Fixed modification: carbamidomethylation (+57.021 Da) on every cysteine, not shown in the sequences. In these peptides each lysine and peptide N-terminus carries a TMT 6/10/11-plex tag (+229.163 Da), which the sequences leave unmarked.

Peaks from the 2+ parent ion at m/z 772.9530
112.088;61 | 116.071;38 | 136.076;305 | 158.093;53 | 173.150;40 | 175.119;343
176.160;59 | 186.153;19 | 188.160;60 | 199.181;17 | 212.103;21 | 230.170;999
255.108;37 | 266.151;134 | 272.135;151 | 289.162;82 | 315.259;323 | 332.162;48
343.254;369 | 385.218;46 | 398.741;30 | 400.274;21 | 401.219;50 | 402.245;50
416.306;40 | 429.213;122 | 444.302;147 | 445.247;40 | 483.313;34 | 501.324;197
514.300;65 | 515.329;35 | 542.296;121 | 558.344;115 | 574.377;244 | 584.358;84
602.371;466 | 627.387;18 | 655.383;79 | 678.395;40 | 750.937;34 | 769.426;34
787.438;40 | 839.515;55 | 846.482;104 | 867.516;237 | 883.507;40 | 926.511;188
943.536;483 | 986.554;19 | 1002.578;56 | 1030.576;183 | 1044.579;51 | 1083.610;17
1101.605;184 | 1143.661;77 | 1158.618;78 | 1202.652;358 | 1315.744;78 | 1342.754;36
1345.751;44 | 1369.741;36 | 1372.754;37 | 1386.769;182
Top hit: LTGTPPAYLINR 0.99
Modified residues: only the fixed ones
Mass error: -0.7 ppm
Matched intensity: 84%
Cleavages seen: 10 of 11
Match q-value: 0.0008
From protein: Isoform CSBP1 of Mitogen-activated protein kinase 14 (MAPK14, Q16539-2)
Location: 238-249
Protein's organism: Homo sapiens
Precursor neutral mass: 1543.891 Da
Residues the ladder does not order: P6-A7
Assignments: intact tag at 230.170, y8 at 943.536, b4 at 602.371, b1 at 343.254, y11 at 1202.652, y1 at 175.119, a1 at 315.259, imm(Y) at 136.076, a4 at 574.377, b7 at 867.516, b3 at 501.324, y8-17 at 926.511, y10 at 1101.605, b8 at 1030.576, y2-17 at 272.135, b2 at 444.302, PPA internal at 266.151, PPAY internal at 429.213, y10-18^2+ at 542.296, y7 at 846.482, b4-18 at 584.358, y2 at 289.162, PPAYLI internal at 655.383, b9 at 1143.661, imm(R-17) at 112.088, a8 at 1002.578, a7 at 839.515, y1-17 at 158.093, y9 at 1044.579, y3 at 402.245, PAY internal at 332.162, y3-17 at 385.218, PAYL internal at 445.247, a2 at 416.306, y5 at 678.395, y4 at 515.329, b3-18 at 483.313

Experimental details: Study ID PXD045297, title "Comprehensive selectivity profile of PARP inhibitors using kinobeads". Sample species: Homo sapiens. Kinobeads competition pull-down with PARP inhibitors (olaparib, talazoparib, niraparib) in a lysate mix of human cell lines and placenta, in a 9-point dose-response with TMT quantification. The aim is to find kinase off-targets of each inhibitor. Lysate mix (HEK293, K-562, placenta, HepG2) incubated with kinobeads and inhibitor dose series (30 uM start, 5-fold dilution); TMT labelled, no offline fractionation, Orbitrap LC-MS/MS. Recorded for this sample: material: lysate mix of HEK293, K-562, HepG2 cells and placenta; method: kinobeads pull-down, TMT labelled. Enzyme: trypsin.